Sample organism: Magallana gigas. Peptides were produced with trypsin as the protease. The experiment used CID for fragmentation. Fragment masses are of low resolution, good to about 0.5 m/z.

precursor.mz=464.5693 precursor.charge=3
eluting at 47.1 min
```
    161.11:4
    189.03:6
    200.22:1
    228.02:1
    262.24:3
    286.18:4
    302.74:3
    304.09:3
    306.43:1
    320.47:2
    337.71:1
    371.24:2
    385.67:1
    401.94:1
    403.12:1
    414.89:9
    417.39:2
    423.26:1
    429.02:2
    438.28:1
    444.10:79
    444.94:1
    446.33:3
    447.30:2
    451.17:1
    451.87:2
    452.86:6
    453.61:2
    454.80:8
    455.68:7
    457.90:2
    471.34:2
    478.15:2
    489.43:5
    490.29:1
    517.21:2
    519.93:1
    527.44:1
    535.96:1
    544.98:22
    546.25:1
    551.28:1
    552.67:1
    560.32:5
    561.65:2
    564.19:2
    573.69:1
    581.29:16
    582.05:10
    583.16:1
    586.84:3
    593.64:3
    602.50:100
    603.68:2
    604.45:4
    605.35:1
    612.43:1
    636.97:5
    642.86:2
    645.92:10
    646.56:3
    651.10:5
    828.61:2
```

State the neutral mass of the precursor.
1390.686 Da, the result of (m/z minus 1.00728) times 3.

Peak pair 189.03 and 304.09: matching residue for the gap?
A gap of 115.06 fits aspartate (D), residue mass 115.03.

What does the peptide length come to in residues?
Length: 12 residues.

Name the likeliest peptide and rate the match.
TSDFLSHPVFNK, probability 99%

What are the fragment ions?
604.45 y5, 302.74 y5^2, 371.24 y6^2, 414.89 y7^2, 471.34 y8^2, 544.98 y9^2, 602.50 y10^2, 645.92 y11^2, 189.03 b2, 304.09 b3, 651.10 b6, 286.18 b3-H2O, 161.11 a2, 605.35 y5 iso1

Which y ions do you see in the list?
y5, y6, y7, y8, y9, y10 and y11.

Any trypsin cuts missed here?
Zero.